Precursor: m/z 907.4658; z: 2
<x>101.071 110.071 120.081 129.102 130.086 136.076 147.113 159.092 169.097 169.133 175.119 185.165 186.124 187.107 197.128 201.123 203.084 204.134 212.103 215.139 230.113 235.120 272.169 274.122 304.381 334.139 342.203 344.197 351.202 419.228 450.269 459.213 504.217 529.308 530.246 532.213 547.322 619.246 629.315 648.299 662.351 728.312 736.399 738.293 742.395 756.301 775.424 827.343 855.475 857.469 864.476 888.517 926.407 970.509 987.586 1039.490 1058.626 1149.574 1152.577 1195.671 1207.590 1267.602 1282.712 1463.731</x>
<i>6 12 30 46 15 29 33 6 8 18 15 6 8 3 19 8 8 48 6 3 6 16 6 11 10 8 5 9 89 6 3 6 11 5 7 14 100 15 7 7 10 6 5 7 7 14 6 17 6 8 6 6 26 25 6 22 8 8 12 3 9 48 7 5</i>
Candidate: [Gln->pyro-Glu]-QADPHSHAVILDPVFGK 99%
Formula: C83H124N22O24; Calculated mass: 1812.9159 Da; Precursor mass error: +0.6 ppm; Explained intensity: 76%; Backbone bonds with an ion: 12 of 16; Measured neutral mass: 1812.917 Da
Peak identities: imm. Q (101.071) | imm. H (110.071) | imm. F (120.081) | y1-H2O (129.102) | y1-NH3 (130.086) | y1 (147.113) | int(PV-CO) (169.133) | y2-H2O (186.124) | y2-NH3 (187.107) | int(PV) (197.128) | y2 (204.134) | int(PH) (235.120) | int(ILD) (342.203) | int(PVF) (344.197) | y3 (351.202) | y4 (450.269) | a5 (504.217) | int(PHSHA) (530.246) | b5 (532.213) | y5 (547.322) | b6 (619.246) | int(PHSHAV) (629.315) | y6 (662.351) | a7 (728.312) | b7-H2O (738.293) | b7 (756.301) | y7 (775.424) | b8 (827.343) | y8 (888.517) | b9 (926.407) | y9 (987.586) | b10 (1039.490) | y10 (1058.626) | b11 (1152.577) | y11 (1195.671) | b12 (1267.602) | y12 (1282.712) | b14 (1463.731)

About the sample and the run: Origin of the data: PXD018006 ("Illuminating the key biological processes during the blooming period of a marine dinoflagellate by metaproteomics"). Sample organism: Prorocentrum donghaiense. Conditions of this sample: material: cells (field phytoplankton); setting: coastal sea, dinoflagellate bloom area; extract: tryptic peptides, high-pH reversed-phase fraction. Protease for the digest: trypsin. Which instrument and fragmentation? Q Exactive HF and HCD.